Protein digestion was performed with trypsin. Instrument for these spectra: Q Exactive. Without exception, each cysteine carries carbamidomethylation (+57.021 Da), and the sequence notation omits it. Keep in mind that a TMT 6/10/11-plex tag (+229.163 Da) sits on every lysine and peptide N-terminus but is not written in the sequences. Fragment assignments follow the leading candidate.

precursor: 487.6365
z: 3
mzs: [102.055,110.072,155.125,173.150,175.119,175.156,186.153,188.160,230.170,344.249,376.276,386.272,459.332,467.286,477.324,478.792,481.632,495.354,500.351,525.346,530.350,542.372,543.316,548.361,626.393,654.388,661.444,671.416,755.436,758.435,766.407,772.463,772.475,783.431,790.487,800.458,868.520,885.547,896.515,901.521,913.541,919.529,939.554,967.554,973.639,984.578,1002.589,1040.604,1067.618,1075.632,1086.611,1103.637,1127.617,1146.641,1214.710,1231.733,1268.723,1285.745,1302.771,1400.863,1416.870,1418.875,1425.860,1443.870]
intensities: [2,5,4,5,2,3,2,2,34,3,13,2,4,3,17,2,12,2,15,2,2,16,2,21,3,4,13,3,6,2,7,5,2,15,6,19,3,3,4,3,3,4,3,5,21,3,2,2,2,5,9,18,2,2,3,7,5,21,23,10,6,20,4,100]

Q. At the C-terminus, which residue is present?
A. Lysine [K].

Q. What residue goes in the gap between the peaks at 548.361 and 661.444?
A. The observed gap, 113.083, agrees with the residue mass of leucine or isoleucine (L/I), 113.084.

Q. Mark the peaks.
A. y1 at 376.276; y2 at 477.324; y3 at 548.361; y4 at 661.444; y5 at 790.487; y6 at 919.529; y7 at 1075.632; b1 at 386.272; b2 at 542.372; b3 at 671.416; b4 at 800.458; b5 at 913.541; b6 at 984.578; b7 2+ at 543.316; y3-H2O at 530.350; y5-H2O at 772.475; y6-H2O at 901.521; b2-NH3 at 525.346; b3-NH3 at 654.388; b4-NH3 at 783.431; b5-NH3 at 896.515; b6-NH3 at 967.554; b7-H2O at 1067.618; a4 at 772.463; a5 at 885.547; p-H2O 3+ at 481.632; Imm-E at 102.055; tag ion at 230.170

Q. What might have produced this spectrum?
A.
  RREEIATK (99%)